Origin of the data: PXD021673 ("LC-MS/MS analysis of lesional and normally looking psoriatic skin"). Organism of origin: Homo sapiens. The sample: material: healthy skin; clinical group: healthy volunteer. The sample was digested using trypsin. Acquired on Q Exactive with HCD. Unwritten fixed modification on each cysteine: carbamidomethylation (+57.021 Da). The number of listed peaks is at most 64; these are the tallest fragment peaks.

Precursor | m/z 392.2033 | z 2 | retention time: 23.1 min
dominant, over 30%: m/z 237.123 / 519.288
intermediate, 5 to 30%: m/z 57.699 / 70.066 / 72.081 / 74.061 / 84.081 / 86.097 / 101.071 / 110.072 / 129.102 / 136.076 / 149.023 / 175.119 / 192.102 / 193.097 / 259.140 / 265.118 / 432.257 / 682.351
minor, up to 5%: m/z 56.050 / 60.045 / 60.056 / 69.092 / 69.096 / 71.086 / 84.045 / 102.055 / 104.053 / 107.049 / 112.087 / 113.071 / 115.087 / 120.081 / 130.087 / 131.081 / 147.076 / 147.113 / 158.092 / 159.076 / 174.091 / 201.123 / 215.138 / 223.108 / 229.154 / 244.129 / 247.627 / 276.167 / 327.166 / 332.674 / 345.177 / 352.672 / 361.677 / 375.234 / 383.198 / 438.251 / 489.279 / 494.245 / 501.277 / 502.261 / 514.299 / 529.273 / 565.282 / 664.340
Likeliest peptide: TYSGVTR, 0.99
Molecular formula: C33H54N10O12
Monoisotopic mass: 782.3923 Da
Error: -0.3 ppm
Matched intensity: 66%
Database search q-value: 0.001
Protein: Keratin, type II cytoskeletal 1 (KRT1, P04264)
Organism: Homo sapiens
Neutral mass: 782.392 Da
Termini: one end was not made by the enzyme
Stretches of unproven order: none
Fragment assignments: 60.045 is Imm-S | 72.081 is Imm-V | 74.061 is a1 | 112.087 is Imm-R-17 | 136.076 is Imm-Y | 158.092 is y1-17 | 175.119 is y1 | 201.123 is internal VT | 237.123 is a2 | 244.129 is internal SGV | 259.140 is y2-17 | 265.118 is b2 | 276.167 is y2 | 332.674 is y6-18^2 | 345.177 is internal SGVT | 375.234 is y3 | 383.198 is prec-18^2 | 432.257 is y4 | 501.277 is y5-18 | 502.261 is y5-17 | 519.288 is y5 | 664.340 is y6-18 | 682.351 is y6